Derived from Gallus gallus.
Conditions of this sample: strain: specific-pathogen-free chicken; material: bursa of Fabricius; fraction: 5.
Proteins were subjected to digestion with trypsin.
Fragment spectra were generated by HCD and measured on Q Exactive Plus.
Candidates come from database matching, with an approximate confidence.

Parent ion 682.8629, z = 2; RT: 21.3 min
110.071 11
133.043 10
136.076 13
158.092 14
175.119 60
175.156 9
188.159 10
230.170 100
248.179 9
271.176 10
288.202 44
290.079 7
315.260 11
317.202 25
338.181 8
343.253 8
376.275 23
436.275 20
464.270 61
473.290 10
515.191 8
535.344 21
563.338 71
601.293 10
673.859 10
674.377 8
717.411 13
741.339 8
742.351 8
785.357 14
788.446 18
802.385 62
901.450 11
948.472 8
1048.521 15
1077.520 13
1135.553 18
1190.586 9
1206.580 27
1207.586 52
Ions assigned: {"133.043": "immonium C(cam)", "158.092": "y1-NH3", "175.119": "y1", "230.170": "tag ion", "271.176": "y2-NH3", "288.202": "y2", "290.079": "internal C[+57.0215]E", "317.202": "b1", "436.275": "a2", "464.270": "b2", "515.191": "internal PGAC[+57.0215]E", "535.344": "a3", "563.338": "b3", "673.859": "prec-H2O++", "717.411": "b5", "785.357": "y7-NH3", "788.446": "b6", "802.385": "y7", "901.450": "y8", "948.472": "b7", "1048.521": "y9", "1077.520": "b8"}
Potential peptides:
#1 [+229.1629]-SFVPGAC[+57.0215]ELR [99%]
Formula: C57[13C]4H98N15[15N]O17S | Precursor mass error: -0.6 ppm | Backbone bonds with an ion: 8 of 9 | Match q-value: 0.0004